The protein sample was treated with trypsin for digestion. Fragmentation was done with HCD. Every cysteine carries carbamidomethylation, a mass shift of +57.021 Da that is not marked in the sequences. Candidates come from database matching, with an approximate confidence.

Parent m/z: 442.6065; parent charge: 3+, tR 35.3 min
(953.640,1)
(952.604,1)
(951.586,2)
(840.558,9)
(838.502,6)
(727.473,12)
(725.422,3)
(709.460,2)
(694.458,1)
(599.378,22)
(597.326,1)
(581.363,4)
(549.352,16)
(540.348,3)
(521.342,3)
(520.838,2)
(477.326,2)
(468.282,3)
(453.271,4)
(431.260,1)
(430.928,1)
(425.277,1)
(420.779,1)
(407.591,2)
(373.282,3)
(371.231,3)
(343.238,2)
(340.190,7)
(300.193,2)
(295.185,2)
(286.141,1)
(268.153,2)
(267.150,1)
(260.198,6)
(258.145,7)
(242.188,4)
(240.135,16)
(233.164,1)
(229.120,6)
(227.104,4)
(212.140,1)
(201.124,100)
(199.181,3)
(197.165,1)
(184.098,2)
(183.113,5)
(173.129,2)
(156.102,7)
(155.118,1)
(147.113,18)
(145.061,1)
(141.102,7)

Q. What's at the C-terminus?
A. Lysine, K.

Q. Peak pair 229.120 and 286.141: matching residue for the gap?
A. Gap: 57.021 | Match: glycine (G) | Residue mass: 57.021

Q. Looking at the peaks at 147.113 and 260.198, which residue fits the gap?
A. Measured gap 113.085 versus residue mass 113.084: a match to leucine or isoleucine (L/I).

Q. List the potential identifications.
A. DIGSLLKPEILK
How sure: almost certain, 99%

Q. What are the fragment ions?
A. 145.061 = internal GS, 147.113 = y1, 201.124 = a2, 227.104 = internal PE, 229.120 = b2, 242.188 = y2-H2O, 258.145 = a3, 260.198 = y2, 286.141 = b3, 300.193 = y5²⁺, 340.190 = internal PEI, 371.231 = internal IGSL, 373.282 = y3, 420.779 = y7²⁺, 453.271 = internal PEIL, 468.282 = internal LKPE, 477.326 = y8²⁺, 520.838 = y9²⁺, 521.342 = y9²⁺ isotope, 540.348 = y10-H2O²⁺, 549.352 = y10²⁺, 581.363 = y5-H2O, 599.378 = y5, 709.460 = y6-H2O, 727.473 = y6, 840.558 = y7, 953.640 = y8